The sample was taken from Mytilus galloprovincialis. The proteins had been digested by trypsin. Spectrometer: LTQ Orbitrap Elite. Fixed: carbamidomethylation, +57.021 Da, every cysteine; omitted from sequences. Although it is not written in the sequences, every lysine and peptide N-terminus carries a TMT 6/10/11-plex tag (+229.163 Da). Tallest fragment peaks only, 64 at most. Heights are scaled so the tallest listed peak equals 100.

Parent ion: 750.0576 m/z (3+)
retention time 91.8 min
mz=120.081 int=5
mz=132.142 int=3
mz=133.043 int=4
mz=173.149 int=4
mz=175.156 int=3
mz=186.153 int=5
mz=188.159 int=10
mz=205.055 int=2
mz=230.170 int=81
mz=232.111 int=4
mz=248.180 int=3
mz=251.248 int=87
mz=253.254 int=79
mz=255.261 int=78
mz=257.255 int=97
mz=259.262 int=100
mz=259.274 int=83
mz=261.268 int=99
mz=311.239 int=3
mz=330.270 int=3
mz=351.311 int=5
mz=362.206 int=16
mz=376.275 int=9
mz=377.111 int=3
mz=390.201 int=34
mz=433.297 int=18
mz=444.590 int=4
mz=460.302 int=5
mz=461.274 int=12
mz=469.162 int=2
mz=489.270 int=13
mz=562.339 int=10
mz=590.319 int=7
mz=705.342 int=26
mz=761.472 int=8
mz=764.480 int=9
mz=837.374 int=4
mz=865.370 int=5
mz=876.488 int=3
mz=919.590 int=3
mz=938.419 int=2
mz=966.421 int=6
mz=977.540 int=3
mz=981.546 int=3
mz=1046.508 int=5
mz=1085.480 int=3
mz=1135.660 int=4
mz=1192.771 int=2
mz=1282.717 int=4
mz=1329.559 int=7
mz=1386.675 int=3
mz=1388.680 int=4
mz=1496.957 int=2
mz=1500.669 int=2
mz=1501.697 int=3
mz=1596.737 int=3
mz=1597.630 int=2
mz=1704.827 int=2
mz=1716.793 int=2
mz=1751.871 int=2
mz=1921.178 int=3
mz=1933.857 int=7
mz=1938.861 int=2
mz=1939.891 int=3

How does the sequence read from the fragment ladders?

Precursor m/z 750.0576 at 3+ works out to 2247.151 Da neutral mass.

y series, read from the C-terminus, starting from water plus a proton (19.018):
y1 376.275: +357.257 = K(+229.16)
y2 433.297: +57.022 = G
y3 562.339: +129.042 = E
y4 919.590: +357.251 = K(+229.16)
What is left from the last y ion to MH+: 1328.57 = an unresolved gap

The b series goes from the N-terminus, and its starting value is a proton (1.007):
b1 390.201: +389.194 = C(+57.02) with the terminal +229.16
b2 489.270: +99.069 = V
b3 590.319: +101.049 = T
b4 705.342: +115.023 = D
b5 865.370: +160.028 = C(+57.02)
b6 966.421: +101.051 = T
b? 1329.559: +363.138 = an unresolved gap

Together the steps give CVTDCT{363.138}KEGK, with each open stretch written as its mass.

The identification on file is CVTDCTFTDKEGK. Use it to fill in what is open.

Gap 363.138 -> FTD (363.143)
Peptide mass: 2247.148 Da (calculated).

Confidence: confident
Labelled peaks: Imm-F at 120.081, Imm-C(cam) at 133.043, intact tag at 230.170, a(1) at 362.206, y(1) at 376.275, b(1) at 390.201, y(2) at 433.297, y(4)(2+) at 460.302, a(2) at 461.274, b(2) at 489.270, y(3) at 562.339, b(3) at 590.319, b(4) at 705.342, a(5) at 837.374, b(5) at 865.370, y(4) at 919.590, b(6) at 966.421, b(9) at 1329.559